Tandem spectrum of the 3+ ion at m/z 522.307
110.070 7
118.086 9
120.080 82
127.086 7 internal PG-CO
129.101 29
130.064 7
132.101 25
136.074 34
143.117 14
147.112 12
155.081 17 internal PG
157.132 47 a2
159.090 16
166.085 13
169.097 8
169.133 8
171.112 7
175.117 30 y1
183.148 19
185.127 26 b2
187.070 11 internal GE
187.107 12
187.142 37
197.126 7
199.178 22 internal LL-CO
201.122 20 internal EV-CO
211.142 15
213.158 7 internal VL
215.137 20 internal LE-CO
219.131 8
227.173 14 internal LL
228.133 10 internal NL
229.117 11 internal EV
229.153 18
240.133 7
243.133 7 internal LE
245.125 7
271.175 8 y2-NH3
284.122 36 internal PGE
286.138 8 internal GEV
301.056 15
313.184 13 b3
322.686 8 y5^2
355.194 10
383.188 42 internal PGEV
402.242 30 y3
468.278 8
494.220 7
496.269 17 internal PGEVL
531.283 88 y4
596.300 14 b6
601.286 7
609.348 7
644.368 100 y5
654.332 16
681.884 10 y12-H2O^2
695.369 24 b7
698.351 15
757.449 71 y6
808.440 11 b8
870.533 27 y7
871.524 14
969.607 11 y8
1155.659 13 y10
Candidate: ALQPGEVLLLENLR [99%]
PTMs: none | Monoisotopic mass: 1563.8984 Da | Intensity explained: 61% | Bond coverage: 10 of 13 | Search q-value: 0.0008 | Residues whose order the peaks leave open: A1-L2, G5-E6, N12-L13

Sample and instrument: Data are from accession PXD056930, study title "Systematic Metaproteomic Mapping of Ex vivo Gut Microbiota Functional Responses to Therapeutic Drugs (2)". Recorded for this sample: organism: human gut metagenome; material: feces (ex vivo cultured gut microbiota). Proteolysis was carried out with trypsin. Tandem mass spectra were obtained on Orbitrap Exploris 480 by means of HCD fragmentation.